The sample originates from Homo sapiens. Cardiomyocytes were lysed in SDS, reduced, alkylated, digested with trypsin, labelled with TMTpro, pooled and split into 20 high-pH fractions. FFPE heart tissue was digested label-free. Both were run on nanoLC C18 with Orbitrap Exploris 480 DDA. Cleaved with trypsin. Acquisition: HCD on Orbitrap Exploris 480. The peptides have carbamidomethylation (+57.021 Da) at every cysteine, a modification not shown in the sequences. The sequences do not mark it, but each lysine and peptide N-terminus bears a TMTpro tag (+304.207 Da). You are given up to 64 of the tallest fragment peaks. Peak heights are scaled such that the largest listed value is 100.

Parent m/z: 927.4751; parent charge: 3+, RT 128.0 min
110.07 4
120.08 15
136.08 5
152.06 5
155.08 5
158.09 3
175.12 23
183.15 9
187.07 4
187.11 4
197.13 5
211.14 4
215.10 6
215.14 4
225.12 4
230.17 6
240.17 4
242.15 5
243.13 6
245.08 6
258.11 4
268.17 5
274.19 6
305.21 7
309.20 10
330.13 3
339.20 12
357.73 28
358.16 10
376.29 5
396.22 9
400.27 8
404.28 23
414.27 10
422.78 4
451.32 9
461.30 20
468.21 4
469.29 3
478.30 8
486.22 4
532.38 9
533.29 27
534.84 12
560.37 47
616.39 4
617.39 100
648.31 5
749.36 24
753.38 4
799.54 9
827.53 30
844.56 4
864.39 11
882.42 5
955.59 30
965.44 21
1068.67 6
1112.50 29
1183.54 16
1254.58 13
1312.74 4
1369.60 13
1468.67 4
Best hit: VGVGPLQLEDVDAAFTDTDCVVR - confident
Mods: only the fixed ones
Error: +0.4 ppm
Cleavages seen: 19 of 22
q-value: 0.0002
Taxon: Homo sapiens
Observed mass: 2779.403 Da
Annotation:
- y1, 175.12
- y2, 274.19
- y4, 533.29
- y5, 648.31
- y6, 749.36
- y7, 864.39
- y8, 965.44
- y9, 1112.50
- y10, 1183.54
- y11, 1254.58
- y12, 1369.60
- y13, 1468.67
- b1, 404.28
- b2, 461.30
- b3, 560.37
- b4, 617.39
- b6, 827.53
- b7, 955.59
- b8, 1068.67
- b10, 1312.74
- y1-17, 158.09
- a1, 376.29
- a3, 532.38
- a6, 799.54
- GP internal, 155.08
- PL-28 internal, 183.15
- DA internal, 187.07
- DV-28 internal, 187.11
- PL internal, 211.14
- DV internal, 215.10
- LE-28 internal, 215.14
- LE-18 internal, 225.12
- LQ internal, 242.15
- LE internal, 243.13
- ED internal, 245.08
- DAA internal, 258.11
- GPL internal, 268.17
- DVD internal, 330.13
- PLQ internal, 339.20
- LED internal, 358.16
- GPLQ internal, 396.22
- QLED internal, 486.22
- immonium F, 120.08
- whole tag, 305.21